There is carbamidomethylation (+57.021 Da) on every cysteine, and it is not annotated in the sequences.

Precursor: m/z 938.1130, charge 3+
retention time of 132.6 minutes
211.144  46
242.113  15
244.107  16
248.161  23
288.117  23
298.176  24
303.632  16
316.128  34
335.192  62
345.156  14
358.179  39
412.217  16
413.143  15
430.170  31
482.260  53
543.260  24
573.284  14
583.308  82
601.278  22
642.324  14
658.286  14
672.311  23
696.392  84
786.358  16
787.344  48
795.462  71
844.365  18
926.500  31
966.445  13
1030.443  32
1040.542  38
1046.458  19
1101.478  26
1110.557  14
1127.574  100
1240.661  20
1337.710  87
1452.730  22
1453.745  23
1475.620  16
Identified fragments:
y10	1127.57
y12	1337.71
y6	696.39
y5	583.31
y7	795.46
y3	335.19
y4	482.26
b6	787.34
int PL	211.14
int PLM(+15.99)	358.18
y9	1040.54
b2	316.13
b8	1030.44
y8	926.50
b3	430.17
b9	1101.48
int PLSNM	543.26
int PLS	298.18
y2	248.16
int TAD	288.12
y13 isotope	1453.75
int PLM(+15.99)GWA	672.31
int PLM(+15.99)GW	601.28
y13	1452.73
y11	1240.66
b7	844.37
b13	1475.62
int GW	244.11
int PLSN	412.22
b3-NH3	413.14
int PLSNMV	642.32
y10-NH3	1110.56
int WAS	345.16
b8-CH4SO	966.45
ID: WENPLM(+15.99)GWASTADPLSNMVLTFSTK
Certainty: 99%
Runners-up: none
Mods: oxidation on M6; Monoisotopic mass: 2811.3248 Da; Precursor error: -2.7 ppm; Matched intensity: 93%; Bond coverage: 18 of 24; Species: Homo sapiens; Observed mass: 2811.317 Da; Residues the ladder does not order: W1-E2, P4-M6, S10-A12, T24-K25

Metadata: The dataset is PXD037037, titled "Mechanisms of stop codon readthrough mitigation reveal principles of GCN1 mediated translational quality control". Organisms in this study: Caenorhabditis elegans and Homo sapiens. Enzyme used for proteolysis: trypsin. Instrument: Q Exactive HF (fragmentation by HCD).